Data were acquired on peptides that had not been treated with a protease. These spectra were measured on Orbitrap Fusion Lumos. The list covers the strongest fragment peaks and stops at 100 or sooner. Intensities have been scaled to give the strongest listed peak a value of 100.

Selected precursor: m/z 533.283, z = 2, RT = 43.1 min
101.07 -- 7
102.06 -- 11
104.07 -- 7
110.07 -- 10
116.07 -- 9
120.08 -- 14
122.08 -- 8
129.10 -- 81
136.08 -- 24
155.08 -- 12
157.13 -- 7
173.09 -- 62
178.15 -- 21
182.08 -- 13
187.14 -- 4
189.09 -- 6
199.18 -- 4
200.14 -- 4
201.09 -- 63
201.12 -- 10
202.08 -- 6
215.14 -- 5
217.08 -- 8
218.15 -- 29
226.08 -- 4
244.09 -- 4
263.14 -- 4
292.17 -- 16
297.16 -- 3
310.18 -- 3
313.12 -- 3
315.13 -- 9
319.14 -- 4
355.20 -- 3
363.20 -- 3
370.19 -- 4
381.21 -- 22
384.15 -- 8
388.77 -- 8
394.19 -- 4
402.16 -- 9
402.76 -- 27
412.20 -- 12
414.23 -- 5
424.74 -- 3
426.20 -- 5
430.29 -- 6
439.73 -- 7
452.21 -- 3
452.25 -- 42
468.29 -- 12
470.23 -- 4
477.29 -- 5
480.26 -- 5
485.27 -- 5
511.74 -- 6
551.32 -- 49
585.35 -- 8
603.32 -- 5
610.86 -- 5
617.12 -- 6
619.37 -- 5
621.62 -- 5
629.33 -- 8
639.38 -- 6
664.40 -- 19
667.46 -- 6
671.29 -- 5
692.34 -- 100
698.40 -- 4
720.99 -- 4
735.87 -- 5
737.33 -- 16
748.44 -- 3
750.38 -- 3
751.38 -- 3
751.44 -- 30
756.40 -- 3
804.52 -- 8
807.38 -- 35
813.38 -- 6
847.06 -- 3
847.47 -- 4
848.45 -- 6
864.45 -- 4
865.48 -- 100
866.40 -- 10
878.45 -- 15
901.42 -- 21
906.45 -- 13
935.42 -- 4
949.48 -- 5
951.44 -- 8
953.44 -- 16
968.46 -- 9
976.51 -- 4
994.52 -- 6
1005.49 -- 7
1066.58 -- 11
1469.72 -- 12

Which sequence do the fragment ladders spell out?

The neutral mass of the precursor (m/z 533.283, 2+) is 1064.551 Da.

Start at 19.018 (water plus a proton) and follow the y series from the C-terminus:
y2 218.15: +199.13 = a gap (could be A + K, in either order)
y3 381.21: +163.06 = Y
y4 452.25: +71.04 = A
y5 551.32: +99.07 = V
y6 664.40: +113.08 = L/I
y7 751.44: +87.04 = S
y8 865.48: +114.04 = N
y9 994.52: +129.04 = E
Between the last y ion and the whole peptide (MH+): 71.04 = A

Start at 1.007 (a proton) and follow the b series from the N-terminus:
b2 201.09: +200.08 = a gap (could be A + E, in either order)
b3 315.13: +114.04 = N
b4 402.16: +87.03 = S
b 976.51: +574.35 = a stretch that the mass alone does not identify
From the last b ion to the whole peptide (MH+ - H2O): 71.04 = A

From b 976.51, y 218.15 and the neutral mass: 128.09 = K

It matches AENSLVAYKA, which is 1064.550 Da by calculation. Telling L from I takes more than these masses.

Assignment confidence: confident
Annotated peaks: 102.06 [immonium E], 136.08 [immonium Y], 173.09 [a2], 200.14 [y2-H2O], 201.09 [b2], 201.12 [y2-NH3], 218.15 [y2], 315.13 [b3], 363.20 [y3-H2O], 381.21 [y3], 384.15 [b4-H2O], 402.16 [b4], 414.23 [internal NSLV], 452.25 [y4], 551.32 [y5], 664.40 [y6], 751.44 [y7], 847.47 [y8-H2O], 848.45 [y8-NH3], 865.48 [y8], 976.51 [b9], 994.52 [y9]